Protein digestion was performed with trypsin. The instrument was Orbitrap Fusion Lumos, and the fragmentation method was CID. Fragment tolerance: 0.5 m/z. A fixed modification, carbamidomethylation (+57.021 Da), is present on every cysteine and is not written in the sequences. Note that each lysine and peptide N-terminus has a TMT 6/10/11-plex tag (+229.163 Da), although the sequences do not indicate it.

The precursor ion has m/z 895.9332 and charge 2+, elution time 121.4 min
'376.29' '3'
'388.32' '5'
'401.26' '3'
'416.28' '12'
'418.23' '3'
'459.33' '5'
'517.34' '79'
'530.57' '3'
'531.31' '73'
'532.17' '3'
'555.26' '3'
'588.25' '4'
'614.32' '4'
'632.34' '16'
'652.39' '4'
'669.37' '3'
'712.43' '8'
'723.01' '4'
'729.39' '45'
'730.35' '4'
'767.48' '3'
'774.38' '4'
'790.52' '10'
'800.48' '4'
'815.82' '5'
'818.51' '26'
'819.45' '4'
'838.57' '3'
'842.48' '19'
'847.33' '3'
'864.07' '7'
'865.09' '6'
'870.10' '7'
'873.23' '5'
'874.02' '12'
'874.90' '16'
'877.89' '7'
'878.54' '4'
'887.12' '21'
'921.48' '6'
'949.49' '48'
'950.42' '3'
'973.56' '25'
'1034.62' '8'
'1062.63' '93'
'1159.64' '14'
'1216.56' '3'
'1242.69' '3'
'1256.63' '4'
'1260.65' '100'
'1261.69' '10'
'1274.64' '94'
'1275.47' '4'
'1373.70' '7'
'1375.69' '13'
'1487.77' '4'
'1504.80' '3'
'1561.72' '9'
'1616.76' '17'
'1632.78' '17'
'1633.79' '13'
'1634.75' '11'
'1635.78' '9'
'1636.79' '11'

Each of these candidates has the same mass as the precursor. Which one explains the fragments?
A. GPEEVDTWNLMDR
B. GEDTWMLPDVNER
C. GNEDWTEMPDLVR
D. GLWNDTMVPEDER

B, namely GEDTWMLPDVNER. Ion matches (b and y): 2 for A, 19 for B, 6 for C and 5 for D.

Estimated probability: 0.99
Interpreted peaks: 1260.65 y(10); 1274.64 b(9); 1062.63 b(7); 517.34 y(4); 531.31 b(3); 949.49 b(6); 729.39 y(6); 818.51 b(5); 973.56 y(8); 887.12 precursor-H2O(2+); 842.48 y(7); 1616.76 b(12); 632.34 y(5) or b(4); 1159.64 y(9) or b(8); 1375.69 y(11); 416.28 b(2); 790.52 a(5); 1261.69 y(10) 13C; 712.43 y(6)-NH3; 1034.62 a(7); 1373.70 b(10); 921.48 a(6); 388.32 a(2); 1275.47 b(9) 13C; 1256.63 b(9)-H2O; 800.48 b(5)-H2O; 819.45 b(5) 13C; 1487.77 b(11); 730.35 y(6) 13C; 1242.69 y(10)-H2O; 418.23 y(3); 401.26 y(3)-NH3; 1504.80 y(12); 532.17 b(3) 13C; 950.42 b(6) 13C